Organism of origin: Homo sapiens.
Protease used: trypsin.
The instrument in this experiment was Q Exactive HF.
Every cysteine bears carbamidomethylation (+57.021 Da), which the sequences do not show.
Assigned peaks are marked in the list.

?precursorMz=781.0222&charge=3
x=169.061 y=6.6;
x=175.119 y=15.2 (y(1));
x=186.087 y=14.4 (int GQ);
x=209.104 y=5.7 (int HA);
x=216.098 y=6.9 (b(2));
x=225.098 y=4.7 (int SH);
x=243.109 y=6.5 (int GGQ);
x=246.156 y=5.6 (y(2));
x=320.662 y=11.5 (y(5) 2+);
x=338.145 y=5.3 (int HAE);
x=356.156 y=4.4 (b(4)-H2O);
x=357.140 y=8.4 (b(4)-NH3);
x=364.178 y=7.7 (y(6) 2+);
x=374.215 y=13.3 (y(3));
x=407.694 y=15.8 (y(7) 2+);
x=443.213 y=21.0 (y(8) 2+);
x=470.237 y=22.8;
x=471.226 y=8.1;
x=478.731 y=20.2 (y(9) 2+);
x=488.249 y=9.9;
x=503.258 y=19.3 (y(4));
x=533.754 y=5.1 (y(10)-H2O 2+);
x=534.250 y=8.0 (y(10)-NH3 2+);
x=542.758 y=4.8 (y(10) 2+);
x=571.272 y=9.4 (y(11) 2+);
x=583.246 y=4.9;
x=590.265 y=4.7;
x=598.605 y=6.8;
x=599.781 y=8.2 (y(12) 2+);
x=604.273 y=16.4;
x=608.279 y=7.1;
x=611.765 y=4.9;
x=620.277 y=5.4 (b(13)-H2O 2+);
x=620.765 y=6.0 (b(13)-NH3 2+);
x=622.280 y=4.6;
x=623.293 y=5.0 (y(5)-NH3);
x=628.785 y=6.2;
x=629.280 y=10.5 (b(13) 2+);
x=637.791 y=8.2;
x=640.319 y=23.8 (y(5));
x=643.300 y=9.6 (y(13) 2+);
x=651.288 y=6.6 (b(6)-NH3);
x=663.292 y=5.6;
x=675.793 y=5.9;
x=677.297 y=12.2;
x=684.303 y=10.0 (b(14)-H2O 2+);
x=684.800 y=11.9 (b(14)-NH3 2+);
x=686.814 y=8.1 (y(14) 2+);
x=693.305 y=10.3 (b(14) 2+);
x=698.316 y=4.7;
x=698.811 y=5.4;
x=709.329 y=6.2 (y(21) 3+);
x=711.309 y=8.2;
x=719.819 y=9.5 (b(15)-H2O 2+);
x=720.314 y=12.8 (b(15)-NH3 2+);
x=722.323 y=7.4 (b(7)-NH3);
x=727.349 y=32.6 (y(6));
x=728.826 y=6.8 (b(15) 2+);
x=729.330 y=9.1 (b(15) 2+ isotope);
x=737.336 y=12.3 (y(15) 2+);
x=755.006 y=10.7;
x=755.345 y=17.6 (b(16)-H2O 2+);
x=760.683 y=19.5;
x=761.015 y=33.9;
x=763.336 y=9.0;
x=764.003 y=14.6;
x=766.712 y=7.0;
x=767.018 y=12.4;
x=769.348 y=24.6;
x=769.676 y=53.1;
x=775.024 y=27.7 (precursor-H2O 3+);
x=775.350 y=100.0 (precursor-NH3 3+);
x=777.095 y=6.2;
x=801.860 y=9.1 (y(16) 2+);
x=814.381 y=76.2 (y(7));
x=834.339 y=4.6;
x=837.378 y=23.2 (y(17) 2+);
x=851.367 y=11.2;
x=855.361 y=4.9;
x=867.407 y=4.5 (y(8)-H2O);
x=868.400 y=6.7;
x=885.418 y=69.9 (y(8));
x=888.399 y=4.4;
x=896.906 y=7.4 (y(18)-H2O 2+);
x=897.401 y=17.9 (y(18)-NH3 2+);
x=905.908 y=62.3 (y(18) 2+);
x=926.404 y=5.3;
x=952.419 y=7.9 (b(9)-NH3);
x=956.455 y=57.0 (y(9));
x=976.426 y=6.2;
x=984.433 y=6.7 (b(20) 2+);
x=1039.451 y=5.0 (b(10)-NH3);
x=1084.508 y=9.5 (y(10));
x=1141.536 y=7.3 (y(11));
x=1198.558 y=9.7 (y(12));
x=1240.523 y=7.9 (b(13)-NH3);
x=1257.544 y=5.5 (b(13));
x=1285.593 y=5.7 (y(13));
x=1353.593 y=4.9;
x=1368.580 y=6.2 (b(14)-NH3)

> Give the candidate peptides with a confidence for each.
{"QSGTR[+0.9840]HAETSSGGQAASSHEQAR": "strong, 90%"}